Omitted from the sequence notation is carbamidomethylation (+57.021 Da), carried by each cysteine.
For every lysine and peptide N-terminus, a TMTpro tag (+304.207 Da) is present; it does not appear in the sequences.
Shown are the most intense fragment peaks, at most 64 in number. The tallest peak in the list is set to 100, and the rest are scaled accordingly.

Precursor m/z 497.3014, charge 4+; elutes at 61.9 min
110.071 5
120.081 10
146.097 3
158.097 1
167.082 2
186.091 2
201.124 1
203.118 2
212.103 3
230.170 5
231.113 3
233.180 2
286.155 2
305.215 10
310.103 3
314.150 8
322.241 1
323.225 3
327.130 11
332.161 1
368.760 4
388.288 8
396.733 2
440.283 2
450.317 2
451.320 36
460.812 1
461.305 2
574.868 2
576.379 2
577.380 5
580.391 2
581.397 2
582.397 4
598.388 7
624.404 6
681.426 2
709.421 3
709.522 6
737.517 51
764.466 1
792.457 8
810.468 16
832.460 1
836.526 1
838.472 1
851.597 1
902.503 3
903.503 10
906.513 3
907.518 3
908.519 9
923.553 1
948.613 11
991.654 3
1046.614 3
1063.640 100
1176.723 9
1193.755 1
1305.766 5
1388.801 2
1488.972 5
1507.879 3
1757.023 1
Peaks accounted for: b4+ = 1063.640; b1+ = 737.517; y1+ = 451.320; y4+ = 810.468; b3+ = 948.613; int(PND) = 327.130; whole tag = 305.215; immonium F = 120.081; b5+ = 1176.723; y4-H2O+ = 792.457; y2+ = 598.388; a1+ = 709.522; b6+ = 1305.766; int(PN) = 212.103; int(T[-18.0106]F) = 231.113; b4-NH3+ = 1046.614; int(T[-18.0106]F-CO) = 203.118; b7+ = 1388.801; y3+ = 681.426; y4-H2O++ = 396.733; y5+ = 923.553
Peptide candidates:
1. KPNDIET[-18.0106]FK (confidence 0.90)
Mods: dehydration on T7
Elemental formula: C73[13C]21H151N15[15N]6O24
Precursor error: -0.1 ppm
Matched intensity: 69%
Bond coverage: 7 of 8
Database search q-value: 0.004
Protein: Leucine-rich glioma-inactivated protein 1 (Lgi1, Q8K4Y5)
Protein's organism: Rattus norvegicus

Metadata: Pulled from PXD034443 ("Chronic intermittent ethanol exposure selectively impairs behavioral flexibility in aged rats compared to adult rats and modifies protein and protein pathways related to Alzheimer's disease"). The analysed material came from Rattus norvegicus. Sample conditions: material: hippocampus; time: young adult (8 weeks old at start); tmt mix: ethanol gavage and water gavage rats; fraction: 8. enzyme=trypsin. Recorded on Q Exactive HF.